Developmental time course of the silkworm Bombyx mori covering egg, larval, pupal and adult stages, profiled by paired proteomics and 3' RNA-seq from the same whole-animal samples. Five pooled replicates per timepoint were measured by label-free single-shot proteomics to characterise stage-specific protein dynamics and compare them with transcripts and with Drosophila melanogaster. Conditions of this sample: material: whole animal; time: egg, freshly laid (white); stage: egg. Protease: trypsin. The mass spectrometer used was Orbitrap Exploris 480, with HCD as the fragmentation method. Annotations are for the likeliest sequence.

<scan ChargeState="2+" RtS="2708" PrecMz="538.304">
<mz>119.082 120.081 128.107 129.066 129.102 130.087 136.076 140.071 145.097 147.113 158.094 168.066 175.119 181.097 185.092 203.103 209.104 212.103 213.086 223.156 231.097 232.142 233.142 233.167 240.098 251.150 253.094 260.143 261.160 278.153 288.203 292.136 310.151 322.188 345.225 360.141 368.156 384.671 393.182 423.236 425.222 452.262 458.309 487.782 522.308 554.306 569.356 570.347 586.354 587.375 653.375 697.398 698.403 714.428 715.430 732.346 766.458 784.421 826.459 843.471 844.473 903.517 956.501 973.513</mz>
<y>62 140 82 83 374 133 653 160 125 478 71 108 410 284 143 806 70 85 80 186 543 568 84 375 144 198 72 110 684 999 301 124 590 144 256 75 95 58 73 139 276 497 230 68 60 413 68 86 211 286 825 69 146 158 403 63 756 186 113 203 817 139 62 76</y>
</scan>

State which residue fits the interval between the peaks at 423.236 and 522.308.
They sit 99.072 apart, and that matches valine (V) (residue mass 99.068).

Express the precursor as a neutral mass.
1074.593 Da, i.e. (m/z − 1.00728) × 2.

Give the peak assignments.
145.097 (a2) | 158.094 (y1-17) | 175.119 (y1) | 288.203 (y2) | 310.151 (b3) | 322.188 (internal AHL) | 423.236 (b4) | 452.262 (y7^2) | 487.782 (y8^2) | 522.308 (b5) | 554.306 (y4) | 653.375 (y5) | 766.458 (y6) | 903.517 (y7)

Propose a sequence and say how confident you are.
TAHLVHELR
How sure: 0.99

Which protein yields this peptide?
Putative acetyl transferase (Bmat1, C6L8Q2), residues 362 to 370.

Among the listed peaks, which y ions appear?
y1, y2, y4, y5, y6, y7 and y8.

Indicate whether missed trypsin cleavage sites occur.
Missed sites: 0.